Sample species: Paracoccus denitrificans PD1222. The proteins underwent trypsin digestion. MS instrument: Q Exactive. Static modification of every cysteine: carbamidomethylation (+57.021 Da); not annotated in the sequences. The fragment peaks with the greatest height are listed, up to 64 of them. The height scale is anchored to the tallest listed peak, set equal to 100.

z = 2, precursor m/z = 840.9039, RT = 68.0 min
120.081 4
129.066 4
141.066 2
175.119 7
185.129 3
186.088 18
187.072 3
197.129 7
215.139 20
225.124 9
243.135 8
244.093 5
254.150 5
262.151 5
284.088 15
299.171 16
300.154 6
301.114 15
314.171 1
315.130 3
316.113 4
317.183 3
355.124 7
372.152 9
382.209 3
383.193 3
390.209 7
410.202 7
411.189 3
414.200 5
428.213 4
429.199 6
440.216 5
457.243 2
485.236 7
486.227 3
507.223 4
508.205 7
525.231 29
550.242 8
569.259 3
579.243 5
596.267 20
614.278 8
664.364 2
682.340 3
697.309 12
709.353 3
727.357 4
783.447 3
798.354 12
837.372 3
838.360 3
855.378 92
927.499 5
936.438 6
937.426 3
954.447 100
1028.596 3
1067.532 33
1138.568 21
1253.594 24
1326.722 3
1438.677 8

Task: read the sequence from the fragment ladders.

For precursor m/z 840.9039 and charge 2+: neutral mass 1679.793 Da.

y ladder as read from the C-terminus, with water plus a proton (19.018) as the base:
y1 175.119: +156.101 = R
y2 262.151: +87.032 = S
y? 390.209: +128.058 = possibly Q, or A + G
y? 550.242: +160.033 = C(+57.02)
y? 697.309: +147.067 = F
y? 798.354: +101.045 = T
y? 855.378: +57.024 = G
y? 954.447: +99.069 = V
y? 1067.532: +113.085 = L/I
y? 1138.568: +71.036 = A
y? 1253.594: +115.026 = D
y? 1438.677: +185.083 = possibly A + N, or G + Q
Taking the last y ion from MH+ leaves 242.12 = possibly E + L/I, or K + N

Reading the b ions from the N-terminus, with a proton (1.007) as the start:
b2 243.135: +242.128 = possibly E + L/I, or K + N
b3 300.154: +57.019 = G
b4 428.213: +128.059 = Q
b? 614.278: +186.065 = possibly W, or A + D, or E + G
b? 727.357: +113.079 = L/I

Combined: <gap 242.128>GQDALVGTFC<gap 128.058>SR. These steps give only the mass of each gap. L = Leu or Ile.

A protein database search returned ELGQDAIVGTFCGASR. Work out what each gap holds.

EL weighs 242.127, for the gap of 242.128.
GA weighs 128.059, for the gap of 128.058.
Its calculated mass is 1679.794 Da, and the precursor gives 1679.793.

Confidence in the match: 0.99
Identified fragments:
120.081: imm(F)
129.066: internal GA
175.119: y1
185.129: internal AI
186.088: internal GQ
187.072: internal DA
215.139: a2
225.124: b2-H2O
243.135: b2
244.093: internal QD
262.151: y2
299.171: internal LGQ
300.154: b3
301.114: internal GQD
315.130: internal QDA
372.152: internal GQDA
390.209: y4
410.202: b4-H2O
411.189: b4-NH3
414.200: internal LGQD
428.213: b4
525.231: b5-H2O
550.242: y5
596.267: b6-H2O
614.278: b6
697.309: y6
709.353: b7-H2O
727.357: b7
798.354: y7
837.372: y8-H2O
855.378: y8
936.438: y9-H2O
937.426: y9-NH3
954.447: y9
1067.532: y10
1138.568: y11
1253.594: y12
1438.677: y14